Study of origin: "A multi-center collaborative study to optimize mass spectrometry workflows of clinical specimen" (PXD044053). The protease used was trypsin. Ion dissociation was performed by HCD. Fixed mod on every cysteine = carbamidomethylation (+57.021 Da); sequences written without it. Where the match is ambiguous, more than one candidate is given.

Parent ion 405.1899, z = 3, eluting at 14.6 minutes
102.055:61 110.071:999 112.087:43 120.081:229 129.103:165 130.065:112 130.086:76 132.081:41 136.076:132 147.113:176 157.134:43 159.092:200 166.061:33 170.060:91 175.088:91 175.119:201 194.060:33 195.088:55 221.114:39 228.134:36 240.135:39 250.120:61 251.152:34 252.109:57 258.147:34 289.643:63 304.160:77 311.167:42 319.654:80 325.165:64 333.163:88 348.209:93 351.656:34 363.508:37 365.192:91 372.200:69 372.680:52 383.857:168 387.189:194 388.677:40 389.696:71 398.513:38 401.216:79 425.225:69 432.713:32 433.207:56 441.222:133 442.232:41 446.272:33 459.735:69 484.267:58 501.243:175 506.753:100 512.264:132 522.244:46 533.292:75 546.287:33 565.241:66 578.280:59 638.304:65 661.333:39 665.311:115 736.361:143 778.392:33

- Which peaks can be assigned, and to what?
  175.119: y(1)+ | 565.241: y(4)+ | 351.656: y(5)++ | 195.088: b(2)+ | 252.109: b(3)+ | 365.192: b(4)+ | 512.264: b(5)+ | 325.165: b(6)++ | 372.200: y(3)-CH4SO+ | 638.304: y(5)-CH4SO+ | 319.654: y(5)-CH4SO++ | 501.243: y(8)-H2O++ | 484.267: a(5)+ | 383.857: precursor-CH4SO+++ | 228.134: internal-GGL | 102.055: immonium E | 110.071: immonium H | 112.087: immonium R-NH3 | 120.081: immonium F

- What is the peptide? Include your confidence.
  {"HGGLFHENM(+15.99)R": "secure, 98%"}

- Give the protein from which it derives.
  Complement factor H-related protein 3 (CFHR3, Q02985), residues 30 to 39.